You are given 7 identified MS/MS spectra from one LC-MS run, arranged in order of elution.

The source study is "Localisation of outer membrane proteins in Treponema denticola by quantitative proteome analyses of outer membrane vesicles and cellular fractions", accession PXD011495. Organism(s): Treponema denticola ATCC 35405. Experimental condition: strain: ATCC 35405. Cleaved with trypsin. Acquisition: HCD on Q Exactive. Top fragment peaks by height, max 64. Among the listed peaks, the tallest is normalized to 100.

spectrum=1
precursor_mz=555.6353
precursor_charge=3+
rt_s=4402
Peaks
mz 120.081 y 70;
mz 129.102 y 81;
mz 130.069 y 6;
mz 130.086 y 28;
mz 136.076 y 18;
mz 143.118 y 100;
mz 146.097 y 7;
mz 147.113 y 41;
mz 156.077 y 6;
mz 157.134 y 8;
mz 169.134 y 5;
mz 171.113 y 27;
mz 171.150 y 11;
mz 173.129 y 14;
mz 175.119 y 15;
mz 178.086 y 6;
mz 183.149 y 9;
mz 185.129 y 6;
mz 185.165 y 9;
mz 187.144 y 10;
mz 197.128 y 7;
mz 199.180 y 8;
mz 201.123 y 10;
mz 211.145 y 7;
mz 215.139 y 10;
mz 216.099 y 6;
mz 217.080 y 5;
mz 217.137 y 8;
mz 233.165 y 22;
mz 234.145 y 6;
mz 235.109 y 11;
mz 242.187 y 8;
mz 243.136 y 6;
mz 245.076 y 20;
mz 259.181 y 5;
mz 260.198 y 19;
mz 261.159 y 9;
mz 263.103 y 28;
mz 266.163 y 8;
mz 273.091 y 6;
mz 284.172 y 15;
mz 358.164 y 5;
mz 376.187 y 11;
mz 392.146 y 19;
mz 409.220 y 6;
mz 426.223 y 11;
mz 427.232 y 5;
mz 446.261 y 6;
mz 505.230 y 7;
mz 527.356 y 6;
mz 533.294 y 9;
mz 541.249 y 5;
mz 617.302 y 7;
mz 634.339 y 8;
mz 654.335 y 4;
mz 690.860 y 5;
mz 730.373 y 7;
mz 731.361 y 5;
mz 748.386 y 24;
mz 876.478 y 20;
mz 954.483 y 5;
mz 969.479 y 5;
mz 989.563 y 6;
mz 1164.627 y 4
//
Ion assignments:
147.113,y1
260.198,y2
446.261,y4
533.294,y5
634.339,y6
748.386,y7
876.478,y8
989.563,y9
690.860,y12^2
171.113,b2
129.102,y1-18
130.086,y1-17
242.187,y2-18
730.373,y7-18
731.361,y7-17
143.118,a2
215.139,internal-EI-28
216.099,internal-NT
233.165,internal-LF-28
235.109,internal-FD-28
243.136,internal-EI
245.076,internal-DE
261.159,internal-LF
263.103,internal-FD
358.164,internal-DEI
376.187,internal-LFD
392.146,internal-FDE
505.230,internal-LFDE
120.081,imm F
Candidates:
  GLLFDEIKNTSGELK at M+1 0.99

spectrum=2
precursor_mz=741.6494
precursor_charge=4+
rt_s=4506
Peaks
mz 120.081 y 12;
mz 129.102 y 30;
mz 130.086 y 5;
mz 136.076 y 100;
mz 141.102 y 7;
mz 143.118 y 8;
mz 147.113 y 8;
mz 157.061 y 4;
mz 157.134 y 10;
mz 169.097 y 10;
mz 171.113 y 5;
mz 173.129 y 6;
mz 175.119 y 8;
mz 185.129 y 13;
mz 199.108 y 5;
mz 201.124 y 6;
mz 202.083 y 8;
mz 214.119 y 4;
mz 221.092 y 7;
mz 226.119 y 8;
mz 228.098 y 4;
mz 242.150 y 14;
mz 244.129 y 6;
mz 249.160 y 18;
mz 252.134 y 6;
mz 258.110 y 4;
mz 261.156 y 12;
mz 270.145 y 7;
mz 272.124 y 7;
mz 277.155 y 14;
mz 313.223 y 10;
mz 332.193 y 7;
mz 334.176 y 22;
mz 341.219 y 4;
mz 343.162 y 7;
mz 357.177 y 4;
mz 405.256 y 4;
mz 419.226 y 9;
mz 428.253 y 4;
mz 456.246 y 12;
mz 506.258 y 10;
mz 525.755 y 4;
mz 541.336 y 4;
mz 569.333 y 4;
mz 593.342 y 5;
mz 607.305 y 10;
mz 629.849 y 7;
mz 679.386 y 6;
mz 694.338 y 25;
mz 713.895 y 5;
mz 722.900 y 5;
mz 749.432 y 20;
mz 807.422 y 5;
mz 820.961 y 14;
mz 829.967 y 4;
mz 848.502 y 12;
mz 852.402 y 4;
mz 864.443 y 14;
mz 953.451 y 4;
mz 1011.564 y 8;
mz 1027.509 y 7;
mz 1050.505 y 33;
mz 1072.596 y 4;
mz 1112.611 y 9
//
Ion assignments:
147.113,y1
261.156,y2
332.193,y3
419.226,y4
506.258,y5
607.305,y6
694.338,y7
807.422,y8
864.443,y9
1027.509,y10
185.129,b2
242.150,b3
341.219,b4
456.246,b5
569.333,b6
629.849,b12^2
679.386,b13^2
722.900,b14^2
829.967,b16^2
129.102,y1-18
130.086,y1-17
244.129,y2-17
713.895,b14-18^2
820.961,b16-18^2
157.134,a2
313.223,a4
428.253,a5
541.336,a6
143.118,internal-GI-28
171.113,internal-GI
173.129,internal-SL-28
201.124,internal-SL
214.119,internal-VN
221.092,internal-YG
249.160,internal-YI-28
272.124,internal-GVD
277.155,internal-YI
334.176,internal-IYG
343.162,internal-AGVD
136.076,imm Y
Candidates:
  IAGVDLPNKHVNVSLTYIYGISTSSANK at M+2 0.99

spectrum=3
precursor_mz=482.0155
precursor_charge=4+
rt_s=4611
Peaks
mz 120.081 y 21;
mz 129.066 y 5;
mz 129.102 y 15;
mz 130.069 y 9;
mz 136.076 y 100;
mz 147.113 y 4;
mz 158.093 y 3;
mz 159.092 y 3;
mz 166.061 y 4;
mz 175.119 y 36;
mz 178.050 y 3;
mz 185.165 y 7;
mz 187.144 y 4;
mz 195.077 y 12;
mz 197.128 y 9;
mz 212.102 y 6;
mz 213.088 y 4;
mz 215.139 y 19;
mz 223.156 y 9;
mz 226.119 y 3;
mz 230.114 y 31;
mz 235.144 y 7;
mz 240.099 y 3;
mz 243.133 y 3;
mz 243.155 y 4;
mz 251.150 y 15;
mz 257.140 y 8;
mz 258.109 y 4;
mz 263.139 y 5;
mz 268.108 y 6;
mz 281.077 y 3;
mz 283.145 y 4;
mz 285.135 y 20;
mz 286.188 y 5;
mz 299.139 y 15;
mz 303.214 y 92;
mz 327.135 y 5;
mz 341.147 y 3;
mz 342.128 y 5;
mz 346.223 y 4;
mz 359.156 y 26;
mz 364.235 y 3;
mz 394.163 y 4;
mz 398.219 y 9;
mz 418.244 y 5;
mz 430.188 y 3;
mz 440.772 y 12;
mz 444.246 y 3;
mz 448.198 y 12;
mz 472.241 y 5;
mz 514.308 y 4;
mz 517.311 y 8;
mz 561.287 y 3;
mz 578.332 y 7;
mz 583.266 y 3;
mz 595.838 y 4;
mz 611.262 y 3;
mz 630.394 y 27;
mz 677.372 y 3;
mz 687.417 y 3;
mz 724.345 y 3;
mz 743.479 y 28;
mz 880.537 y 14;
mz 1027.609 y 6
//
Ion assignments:
175.119,y1
303.214,y2
418.244,y3
517.311,y4
630.394,y5
743.479,y6
880.537,y7
440.772,y7^2
1027.609,y8
514.308,y8^2
595.838,y9^2
677.372,y10^2
230.114,b2
359.156,b3
472.241,b4
158.093,y1-17
286.188,y2-17
212.102,b2-18
213.088,b2-17
341.147,b3-18
342.128,b3-17
444.246,a4
215.139,internal-EI-28
223.156,internal-HL-28
235.144,internal-VY-28
240.099,internal-QE-18
243.133,internal-EI
251.150,internal-HL
257.140,internal-FH-28
258.109,internal-QE
263.139,internal-VY
285.135,internal-FH
299.139,internal-YY-28
327.135,internal-YY
364.235,internal-HLL
398.219,internal-FHL
448.198,internal-YFH
611.262,internal-YYFH
120.081,imm F
136.076,imm Y
Candidates:
  TQEIVYYFHLLVDKR at M+1 0.99

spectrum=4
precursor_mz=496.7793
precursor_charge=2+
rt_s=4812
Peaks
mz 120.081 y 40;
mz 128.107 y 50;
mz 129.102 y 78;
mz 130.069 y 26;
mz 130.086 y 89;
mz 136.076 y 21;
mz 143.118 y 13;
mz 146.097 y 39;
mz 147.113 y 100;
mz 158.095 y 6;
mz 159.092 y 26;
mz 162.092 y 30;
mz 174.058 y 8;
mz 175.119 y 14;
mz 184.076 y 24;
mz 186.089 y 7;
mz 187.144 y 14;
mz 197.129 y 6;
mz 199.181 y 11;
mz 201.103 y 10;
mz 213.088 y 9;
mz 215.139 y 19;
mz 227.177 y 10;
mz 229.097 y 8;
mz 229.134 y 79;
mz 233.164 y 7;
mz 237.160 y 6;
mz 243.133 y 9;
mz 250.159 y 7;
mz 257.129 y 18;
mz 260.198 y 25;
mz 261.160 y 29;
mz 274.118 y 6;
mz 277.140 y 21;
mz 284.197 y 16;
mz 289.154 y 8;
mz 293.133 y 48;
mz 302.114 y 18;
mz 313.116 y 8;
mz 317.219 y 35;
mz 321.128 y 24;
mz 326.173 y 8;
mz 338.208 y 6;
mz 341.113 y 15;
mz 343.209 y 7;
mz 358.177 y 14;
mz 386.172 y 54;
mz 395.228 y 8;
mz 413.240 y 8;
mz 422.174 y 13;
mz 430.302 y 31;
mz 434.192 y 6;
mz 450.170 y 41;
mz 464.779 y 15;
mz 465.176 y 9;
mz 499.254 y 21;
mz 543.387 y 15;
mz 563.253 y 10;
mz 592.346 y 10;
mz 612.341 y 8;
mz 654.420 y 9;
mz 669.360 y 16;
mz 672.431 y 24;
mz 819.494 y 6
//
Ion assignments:
147.113,y1
260.198,y2
317.219,y3
430.302,y4
543.387,y5
672.431,y6
819.494,y7
174.058,b1
321.128,b2
450.170,b3
563.253,b4
129.102,y1-18
130.086,y1-17
654.420,y6-18
293.133,a2
422.174,a3
284.197,internal-ILG
413.240,internal-EILG
120.081,imm F
Candidates:
  [+42.0106]-MFEILGIK 0.90

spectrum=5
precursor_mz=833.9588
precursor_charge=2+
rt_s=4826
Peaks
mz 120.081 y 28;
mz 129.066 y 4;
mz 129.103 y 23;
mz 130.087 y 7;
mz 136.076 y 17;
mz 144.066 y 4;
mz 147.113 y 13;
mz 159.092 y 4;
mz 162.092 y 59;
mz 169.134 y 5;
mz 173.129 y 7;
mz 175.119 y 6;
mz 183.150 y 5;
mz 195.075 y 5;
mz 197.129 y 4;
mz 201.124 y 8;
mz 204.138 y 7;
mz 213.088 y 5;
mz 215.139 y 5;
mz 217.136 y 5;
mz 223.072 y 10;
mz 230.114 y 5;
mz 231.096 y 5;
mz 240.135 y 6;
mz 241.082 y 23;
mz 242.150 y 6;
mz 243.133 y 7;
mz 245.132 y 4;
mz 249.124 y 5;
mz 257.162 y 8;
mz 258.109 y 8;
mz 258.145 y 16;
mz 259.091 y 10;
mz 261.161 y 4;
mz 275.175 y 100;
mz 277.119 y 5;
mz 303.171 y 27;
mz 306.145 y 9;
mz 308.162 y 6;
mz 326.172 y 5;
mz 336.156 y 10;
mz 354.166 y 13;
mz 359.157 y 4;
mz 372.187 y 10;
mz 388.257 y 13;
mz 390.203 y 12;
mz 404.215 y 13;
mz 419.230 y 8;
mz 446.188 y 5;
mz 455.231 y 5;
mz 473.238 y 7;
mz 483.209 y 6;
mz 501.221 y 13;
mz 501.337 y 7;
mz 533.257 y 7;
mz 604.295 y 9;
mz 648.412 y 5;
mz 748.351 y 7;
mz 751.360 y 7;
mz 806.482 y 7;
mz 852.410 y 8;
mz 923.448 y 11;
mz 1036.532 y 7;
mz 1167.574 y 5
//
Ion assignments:
147.113,y1
275.175,y2
388.257,y3
501.337,y4
648.412,y5
806.482,y7
303.171,b2
390.203,b3
748.351,b6
129.103,y1-18
130.087,y1-17
257.162,y2-18
258.145,y2-17
372.187,b3-18
473.238,b4-18
306.145,internal-SAF
359.157,internal-TQE
419.230,internal-ISAF
446.188,internal-STQE
120.081,imm F
136.076,imm Y
Candidates:
  [+26.0157]-LYSTQEISAFILQK 0.85
  anything else 0.15

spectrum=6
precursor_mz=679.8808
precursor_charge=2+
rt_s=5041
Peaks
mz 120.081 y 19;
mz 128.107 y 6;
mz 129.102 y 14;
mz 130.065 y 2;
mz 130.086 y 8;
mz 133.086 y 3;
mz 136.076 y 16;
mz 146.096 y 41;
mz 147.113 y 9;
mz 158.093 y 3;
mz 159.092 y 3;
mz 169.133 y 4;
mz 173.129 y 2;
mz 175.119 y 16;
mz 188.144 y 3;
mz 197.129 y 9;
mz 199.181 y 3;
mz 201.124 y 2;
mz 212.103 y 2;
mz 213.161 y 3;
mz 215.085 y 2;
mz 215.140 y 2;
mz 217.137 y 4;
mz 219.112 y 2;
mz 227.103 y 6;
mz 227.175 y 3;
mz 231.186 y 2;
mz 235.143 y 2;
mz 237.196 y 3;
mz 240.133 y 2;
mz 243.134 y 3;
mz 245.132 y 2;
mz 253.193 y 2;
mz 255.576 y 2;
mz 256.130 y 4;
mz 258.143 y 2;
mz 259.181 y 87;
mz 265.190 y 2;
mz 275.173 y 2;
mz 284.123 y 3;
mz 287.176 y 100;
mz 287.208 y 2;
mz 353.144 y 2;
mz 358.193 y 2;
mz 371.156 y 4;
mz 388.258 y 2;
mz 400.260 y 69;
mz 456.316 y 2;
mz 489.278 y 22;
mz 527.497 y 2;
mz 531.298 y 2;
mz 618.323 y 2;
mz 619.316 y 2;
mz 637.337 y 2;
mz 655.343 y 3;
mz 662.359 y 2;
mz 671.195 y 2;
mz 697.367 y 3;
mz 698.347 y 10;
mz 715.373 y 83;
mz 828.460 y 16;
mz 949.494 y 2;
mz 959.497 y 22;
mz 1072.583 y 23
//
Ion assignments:
175.119,y1
489.278,y5
618.323,y6
715.373,y7
358.193,y7^2
828.460,y8
959.497,y9
1072.583,y10
287.176,b2
400.260,b3
531.298,b4
158.093,y1-17
697.367,y7-18
698.347,y7-17
259.181,a2
173.129,internal-SL-28
201.124,internal-SL
217.137,internal-LM-28
227.103,internal-PE
240.133,internal-GSL-18
245.132,internal-LM
258.143,internal-GSL
284.123,internal-PEG
371.156,internal-PEGS
120.081,imm F
Candidates:
  [+26.0157]-LFLMIPEGSLGR 0.85
  anything else 0.15

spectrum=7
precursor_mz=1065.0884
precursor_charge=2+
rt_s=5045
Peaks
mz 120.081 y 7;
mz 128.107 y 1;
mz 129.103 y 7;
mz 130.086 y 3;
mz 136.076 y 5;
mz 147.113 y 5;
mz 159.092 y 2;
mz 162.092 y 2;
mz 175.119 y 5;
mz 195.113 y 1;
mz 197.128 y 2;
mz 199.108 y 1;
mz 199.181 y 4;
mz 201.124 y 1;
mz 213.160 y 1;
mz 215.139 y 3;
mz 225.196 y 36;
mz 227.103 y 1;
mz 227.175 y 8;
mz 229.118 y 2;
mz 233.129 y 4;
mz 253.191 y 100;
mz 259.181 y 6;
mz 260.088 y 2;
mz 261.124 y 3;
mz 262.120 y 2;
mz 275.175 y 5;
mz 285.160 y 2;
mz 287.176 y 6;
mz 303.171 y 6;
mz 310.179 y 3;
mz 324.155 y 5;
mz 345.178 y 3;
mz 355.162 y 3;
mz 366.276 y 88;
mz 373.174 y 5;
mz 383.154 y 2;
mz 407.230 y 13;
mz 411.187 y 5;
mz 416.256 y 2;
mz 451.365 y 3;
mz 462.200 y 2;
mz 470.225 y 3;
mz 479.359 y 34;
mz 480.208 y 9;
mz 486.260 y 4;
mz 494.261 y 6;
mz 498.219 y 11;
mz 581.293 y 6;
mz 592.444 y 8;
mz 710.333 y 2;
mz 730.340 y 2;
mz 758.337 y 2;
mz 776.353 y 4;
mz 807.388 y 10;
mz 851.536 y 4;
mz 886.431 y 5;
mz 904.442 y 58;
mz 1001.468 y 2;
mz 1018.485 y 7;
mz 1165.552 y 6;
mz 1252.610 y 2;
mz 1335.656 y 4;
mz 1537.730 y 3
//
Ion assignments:
147.113,y1
310.179,y2
407.230,y3
494.261,y4
581.293,y5
710.333,y6
807.388,y7
904.442,y8
1018.485,y9
1165.552,y10
1335.656,y12
1537.730,y14
253.191,b2
366.276,b3
479.359,b4
592.444,b5
129.103,y1-18
130.086,y1-17
886.431,y8-18
225.196,a2
451.365,a4
195.113,internal-PP
199.108,internal-PE-28
199.181,internal-LI-28
201.124,internal-IS
227.103,internal-PE
227.175,internal-LI
233.129,internal-PY-28
260.088,internal-SDG
261.124,internal-PY
262.120,internal-FN
324.155,internal-PPE
373.174,internal-ISDG
411.187,internal-PPES
498.219,internal-PPESS
120.081,imm F
136.076,imm Y
Candidates:
  [+26.0157]-ILIIISDGIFNPPESSPYK 0.90